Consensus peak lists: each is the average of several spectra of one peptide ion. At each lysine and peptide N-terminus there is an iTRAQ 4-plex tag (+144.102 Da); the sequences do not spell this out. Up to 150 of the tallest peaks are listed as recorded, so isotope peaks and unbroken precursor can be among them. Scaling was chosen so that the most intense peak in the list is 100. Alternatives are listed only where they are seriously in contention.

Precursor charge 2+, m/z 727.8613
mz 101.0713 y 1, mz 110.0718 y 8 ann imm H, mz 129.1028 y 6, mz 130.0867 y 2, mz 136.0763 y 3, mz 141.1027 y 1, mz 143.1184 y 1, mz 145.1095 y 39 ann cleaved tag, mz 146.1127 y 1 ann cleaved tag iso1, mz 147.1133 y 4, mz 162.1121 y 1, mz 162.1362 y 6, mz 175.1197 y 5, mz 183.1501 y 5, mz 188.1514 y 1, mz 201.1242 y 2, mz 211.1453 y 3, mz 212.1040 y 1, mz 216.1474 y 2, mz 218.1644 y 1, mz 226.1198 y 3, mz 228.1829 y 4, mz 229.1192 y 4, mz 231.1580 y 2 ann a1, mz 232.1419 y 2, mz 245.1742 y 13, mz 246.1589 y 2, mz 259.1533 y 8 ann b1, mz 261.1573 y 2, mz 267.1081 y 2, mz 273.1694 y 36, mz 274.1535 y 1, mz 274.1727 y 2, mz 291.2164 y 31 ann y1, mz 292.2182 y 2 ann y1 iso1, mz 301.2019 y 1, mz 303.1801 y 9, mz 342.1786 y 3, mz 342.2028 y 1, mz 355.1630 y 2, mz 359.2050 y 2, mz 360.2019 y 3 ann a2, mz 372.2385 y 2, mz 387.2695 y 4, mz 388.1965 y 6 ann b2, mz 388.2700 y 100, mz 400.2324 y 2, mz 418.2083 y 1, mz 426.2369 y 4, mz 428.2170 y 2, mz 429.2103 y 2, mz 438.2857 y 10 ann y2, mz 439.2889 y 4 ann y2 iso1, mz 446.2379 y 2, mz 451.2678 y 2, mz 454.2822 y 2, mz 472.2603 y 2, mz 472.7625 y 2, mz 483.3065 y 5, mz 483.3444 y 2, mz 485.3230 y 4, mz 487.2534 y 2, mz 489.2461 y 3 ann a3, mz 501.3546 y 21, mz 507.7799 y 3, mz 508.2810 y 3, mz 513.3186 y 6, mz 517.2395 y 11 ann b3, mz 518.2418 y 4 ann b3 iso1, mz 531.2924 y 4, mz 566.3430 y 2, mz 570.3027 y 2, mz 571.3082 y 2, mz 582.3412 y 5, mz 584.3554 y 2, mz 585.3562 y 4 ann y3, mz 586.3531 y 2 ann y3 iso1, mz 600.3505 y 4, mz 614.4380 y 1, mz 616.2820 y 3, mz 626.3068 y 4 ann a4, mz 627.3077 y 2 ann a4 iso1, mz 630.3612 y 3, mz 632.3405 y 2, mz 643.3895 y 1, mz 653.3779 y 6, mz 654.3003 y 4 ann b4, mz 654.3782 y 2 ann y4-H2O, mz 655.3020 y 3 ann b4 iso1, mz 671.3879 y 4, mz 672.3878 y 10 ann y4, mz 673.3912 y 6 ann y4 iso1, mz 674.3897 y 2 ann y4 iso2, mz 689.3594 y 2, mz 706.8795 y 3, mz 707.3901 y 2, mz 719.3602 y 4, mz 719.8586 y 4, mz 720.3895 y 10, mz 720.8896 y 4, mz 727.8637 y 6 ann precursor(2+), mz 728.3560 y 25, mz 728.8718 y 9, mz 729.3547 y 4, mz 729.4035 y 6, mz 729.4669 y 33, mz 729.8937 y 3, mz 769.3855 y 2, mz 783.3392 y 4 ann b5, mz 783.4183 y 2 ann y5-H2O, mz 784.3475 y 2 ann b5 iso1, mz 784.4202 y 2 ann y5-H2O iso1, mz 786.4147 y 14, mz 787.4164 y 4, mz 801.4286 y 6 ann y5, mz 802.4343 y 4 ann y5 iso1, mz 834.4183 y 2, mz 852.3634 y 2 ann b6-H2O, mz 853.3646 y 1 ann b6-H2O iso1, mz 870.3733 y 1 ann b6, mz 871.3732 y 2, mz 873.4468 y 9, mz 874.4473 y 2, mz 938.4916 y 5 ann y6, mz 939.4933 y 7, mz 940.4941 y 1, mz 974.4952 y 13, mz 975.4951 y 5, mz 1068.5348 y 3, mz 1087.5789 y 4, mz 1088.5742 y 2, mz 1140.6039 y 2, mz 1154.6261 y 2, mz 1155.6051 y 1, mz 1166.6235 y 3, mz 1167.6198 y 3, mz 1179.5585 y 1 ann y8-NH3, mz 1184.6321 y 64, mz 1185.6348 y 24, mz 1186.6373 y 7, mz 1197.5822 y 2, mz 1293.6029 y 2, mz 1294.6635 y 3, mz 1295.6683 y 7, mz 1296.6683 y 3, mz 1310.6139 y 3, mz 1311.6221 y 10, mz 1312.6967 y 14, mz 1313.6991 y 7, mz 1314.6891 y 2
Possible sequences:
1. NEEHESFFK (confidence 0.99)
Chemical formula: C60[13C]6H95N15[15N]2O20
Calculated mass: 1453.7081 Da
Explained intensity: 23%

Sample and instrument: This sample is of Plasmodium falciparum origin. Acquired with HCD fragmentation.